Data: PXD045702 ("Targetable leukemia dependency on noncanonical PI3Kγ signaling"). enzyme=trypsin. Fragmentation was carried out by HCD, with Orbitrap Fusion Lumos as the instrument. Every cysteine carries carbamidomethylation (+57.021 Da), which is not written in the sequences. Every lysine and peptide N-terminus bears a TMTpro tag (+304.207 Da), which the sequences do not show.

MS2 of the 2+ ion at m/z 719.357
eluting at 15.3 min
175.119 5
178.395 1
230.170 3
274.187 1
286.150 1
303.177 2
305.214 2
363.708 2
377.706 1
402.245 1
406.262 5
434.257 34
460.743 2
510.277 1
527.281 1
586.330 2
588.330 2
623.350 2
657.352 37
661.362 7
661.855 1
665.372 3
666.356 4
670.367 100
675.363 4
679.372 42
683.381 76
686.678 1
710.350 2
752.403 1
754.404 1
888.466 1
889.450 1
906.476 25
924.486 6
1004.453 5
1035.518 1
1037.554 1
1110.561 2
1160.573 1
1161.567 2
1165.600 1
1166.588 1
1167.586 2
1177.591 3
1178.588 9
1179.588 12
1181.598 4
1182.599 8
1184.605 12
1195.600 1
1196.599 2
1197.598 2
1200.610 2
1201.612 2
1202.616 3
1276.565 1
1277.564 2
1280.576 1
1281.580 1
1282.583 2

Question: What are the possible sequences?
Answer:
  EPGS[Phospho]PPSVQR - almost certain, 99%

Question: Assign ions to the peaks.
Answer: 175.119 y1; 286.150 y2-17; 303.177 y2; 305.214 cleaved tag; 402.245 y3; 406.262 a1; 434.257 b1; 586.330 y5; 588.330 b3; 657.352 b4-98; 665.372 y6-18; 666.356 y6-17; 670.367 precursor-98^2; 683.381 y6; 710.350 precursor-18^2; 752.403 y7-98; 754.404 b5-98; 906.476 y9-98; 1004.453 y9; 1037.554 b8-98

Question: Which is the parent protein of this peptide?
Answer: Coiled-coil domain-containing protein 86 (CCDC86, Q9H6F5), residues 44 to 53.

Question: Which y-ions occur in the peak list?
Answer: y1, y2, y3, y5, y6 and y9.

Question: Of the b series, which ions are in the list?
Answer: b1 and b3.